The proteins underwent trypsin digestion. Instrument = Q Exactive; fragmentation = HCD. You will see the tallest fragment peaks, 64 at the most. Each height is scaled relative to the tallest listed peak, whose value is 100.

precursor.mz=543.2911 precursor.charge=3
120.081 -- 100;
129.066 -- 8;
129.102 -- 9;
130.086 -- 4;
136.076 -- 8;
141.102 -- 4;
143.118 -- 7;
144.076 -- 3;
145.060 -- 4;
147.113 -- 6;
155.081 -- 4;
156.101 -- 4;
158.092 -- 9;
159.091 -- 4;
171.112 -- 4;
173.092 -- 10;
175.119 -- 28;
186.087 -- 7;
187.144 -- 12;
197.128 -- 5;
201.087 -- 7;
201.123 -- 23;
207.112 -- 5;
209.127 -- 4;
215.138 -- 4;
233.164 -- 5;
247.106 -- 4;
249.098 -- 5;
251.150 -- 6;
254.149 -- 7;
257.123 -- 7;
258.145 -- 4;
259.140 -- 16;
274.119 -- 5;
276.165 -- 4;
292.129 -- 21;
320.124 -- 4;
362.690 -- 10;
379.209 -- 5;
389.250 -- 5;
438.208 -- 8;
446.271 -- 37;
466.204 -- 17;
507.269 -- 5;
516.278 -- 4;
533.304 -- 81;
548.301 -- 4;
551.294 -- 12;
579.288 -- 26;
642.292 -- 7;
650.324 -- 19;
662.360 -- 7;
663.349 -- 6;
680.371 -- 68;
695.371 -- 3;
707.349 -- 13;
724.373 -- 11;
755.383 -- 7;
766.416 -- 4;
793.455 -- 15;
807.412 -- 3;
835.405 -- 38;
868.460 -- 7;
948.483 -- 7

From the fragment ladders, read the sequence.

Precursor neutral mass is 1626.851 Da (m/z 543.2911, charge state 3+).

y ions read from the C-terminal end; the starting point is water plus a proton (19.018):
y1 175.119: +156.101 = R
y2 276.165: +101.046 = T
y3 389.250: +113.085 = L/I
y4 446.271: +57.021 = G
y5 533.304: +87.033 = S
y6 680.371: +147.067 = F
y7 793.455: +113.084 = L/I
Taking the last y ion from MH+ leaves 834.40 = unidentified residues

b ladder from the N-terminus, baseline proton = 1.007:
b2 201.087: +200.080 = a gap (could be A + E, in either order)
b4 466.204: +265.117 = a gap (could be H + Q, in either order)
b5 579.288: +113.084 = L/I
b6 650.324: +71.036 = A
b7 707.349: +57.025 = G
b8 835.405: +128.056 = Q
b9 948.483: +113.078 = L/I

Result: [gap 200.080][gap 265.117]LAGQLFSGLTR, incomplete where a mass is shown. Any L could be I.

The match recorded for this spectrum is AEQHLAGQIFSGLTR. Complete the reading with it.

200.080 Da is AE, whose residues add up to 200.080.
265.117 Da is QH, whose residues add up to 265.117.
Whole peptide: calculated 1626.848 Da, measured 1626.851.

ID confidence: 99%
Annotation: [(120.081, "immonium F"), (533.304, "y5"), (680.371, "y6"), (835.405, "b8"), (446.271, "y4"), (175.119, "y1"), (579.288, "b5"), (292.129, "internal FSG"), (650.324, "b6"), (466.204, "b4"), (259.140, "y2-NH3"), (793.455, "y7"), (707.349, "b7"), (551.294, "a5"), (187.144, "internal LT-CO"), (173.092, "a2"), (158.092, "y1-NH3"), (438.208, "a4"), (129.066, "internal AG"), (186.087, "internal GQ"), (662.360, "y6-H2O"), (143.118, "internal GL-CO"), (948.483, "b9"), (257.123, "internal AGQ"), (201.087, "b2"), (251.150, "internal HL"), (663.349, "y6-NH3"), (389.250, "y3"), (197.128, "internal LT-H2O"), (274.119, "internal FSG-H2O"), (379.209, "internal QHL"), (516.278, "y5-NH3"), (276.165, "y2"), (145.060, "internal SG"), (258.145, "internal SGL"), (171.112, "internal GL"), (215.138, "internal LT"), (807.412, "a8")]